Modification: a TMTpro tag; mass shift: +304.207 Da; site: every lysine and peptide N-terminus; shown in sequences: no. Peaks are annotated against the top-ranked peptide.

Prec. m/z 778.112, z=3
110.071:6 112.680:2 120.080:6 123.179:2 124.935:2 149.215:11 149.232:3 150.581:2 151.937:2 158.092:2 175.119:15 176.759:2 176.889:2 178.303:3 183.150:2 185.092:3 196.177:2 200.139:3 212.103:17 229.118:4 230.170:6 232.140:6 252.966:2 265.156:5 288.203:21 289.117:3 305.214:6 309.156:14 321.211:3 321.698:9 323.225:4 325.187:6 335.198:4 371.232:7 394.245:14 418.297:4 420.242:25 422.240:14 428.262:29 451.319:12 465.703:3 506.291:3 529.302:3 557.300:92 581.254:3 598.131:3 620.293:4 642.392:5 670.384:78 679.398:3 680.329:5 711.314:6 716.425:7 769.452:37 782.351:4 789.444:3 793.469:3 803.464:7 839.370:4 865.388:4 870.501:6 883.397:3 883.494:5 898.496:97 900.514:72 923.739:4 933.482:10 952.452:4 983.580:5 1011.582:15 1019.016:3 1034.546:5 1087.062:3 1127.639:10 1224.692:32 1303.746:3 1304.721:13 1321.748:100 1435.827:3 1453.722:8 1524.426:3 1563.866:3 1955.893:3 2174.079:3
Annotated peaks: y1 +R 175.119, y2 +L 288.203, y6 716.425, y7 +S 803.464, y8 +P 900.514, y10 +NL 1127.639, y11 +P 1224.692, y12 +P 1321.748, y14 +EI 1563.866, b1 +D 420.242, b2 +H 557.300, b3 +L 670.384, b4 +V 769.452, b5 +E 898.496, b6 +I 1011.582, b6(2+) 506.291, y1-NH3 158.092, y8-NH3 883.494, y12-H2O 1303.746, y12-NH3 1304.721, a2 529.302, a3 642.392, a5 870.501, a6 983.580, PS internal 185.092, PN internal 212.103, VE internal 229.118, PPN internal 309.156, PNL internal 325.187, IPPN internal 422.240, imm H 110.071, whole tag 305.214
Putative peptide: DHLVEIPPNLPSSLVELR [very strong]
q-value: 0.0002; Order not shown by the fragments: N9-L10, S13-E16

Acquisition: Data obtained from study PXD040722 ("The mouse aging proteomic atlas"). The sample was obtained from Mus musculus. The sample: strain: C57BL/6J; genotype: wild type; mixed in run: ages 6, 15, 24 and 30 months. Proteolytic enzyme: trypsin. Mass spectrometer used: Orbitrap Fusion Lumos.